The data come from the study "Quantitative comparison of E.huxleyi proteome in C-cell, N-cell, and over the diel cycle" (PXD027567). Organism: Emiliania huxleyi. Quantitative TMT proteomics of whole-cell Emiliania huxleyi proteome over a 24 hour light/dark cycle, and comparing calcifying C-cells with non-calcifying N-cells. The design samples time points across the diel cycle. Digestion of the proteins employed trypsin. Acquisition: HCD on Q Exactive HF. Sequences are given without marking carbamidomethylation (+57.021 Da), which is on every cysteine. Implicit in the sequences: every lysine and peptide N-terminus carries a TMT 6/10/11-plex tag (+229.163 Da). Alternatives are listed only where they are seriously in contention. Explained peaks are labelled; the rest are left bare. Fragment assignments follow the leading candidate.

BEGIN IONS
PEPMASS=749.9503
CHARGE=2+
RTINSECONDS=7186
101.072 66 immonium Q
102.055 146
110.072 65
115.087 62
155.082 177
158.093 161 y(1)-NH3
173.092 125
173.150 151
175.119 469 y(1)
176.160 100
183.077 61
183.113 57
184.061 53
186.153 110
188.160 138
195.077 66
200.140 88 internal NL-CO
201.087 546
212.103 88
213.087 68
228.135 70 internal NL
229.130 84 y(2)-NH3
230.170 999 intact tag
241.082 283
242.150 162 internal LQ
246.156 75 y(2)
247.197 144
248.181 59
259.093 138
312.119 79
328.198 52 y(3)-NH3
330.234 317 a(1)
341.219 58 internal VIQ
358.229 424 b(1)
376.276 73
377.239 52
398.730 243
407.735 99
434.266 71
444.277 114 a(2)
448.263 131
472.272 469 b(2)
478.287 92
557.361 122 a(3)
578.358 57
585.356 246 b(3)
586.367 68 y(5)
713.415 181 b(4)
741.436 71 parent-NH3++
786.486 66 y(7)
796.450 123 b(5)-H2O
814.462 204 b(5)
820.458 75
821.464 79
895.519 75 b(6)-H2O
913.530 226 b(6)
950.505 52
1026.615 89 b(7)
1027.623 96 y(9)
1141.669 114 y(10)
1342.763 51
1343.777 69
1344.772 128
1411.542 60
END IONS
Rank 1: QNLQTVIQVAR (almost certain, 99%)
Chemical formula: C62[13C]4H116N19[15N]O19
Calculated mass: 1497.8830 Da
Matched intensity: 57%
Backbone bonds with an ion: 9 of 10
Observed mass: 1497.886 Da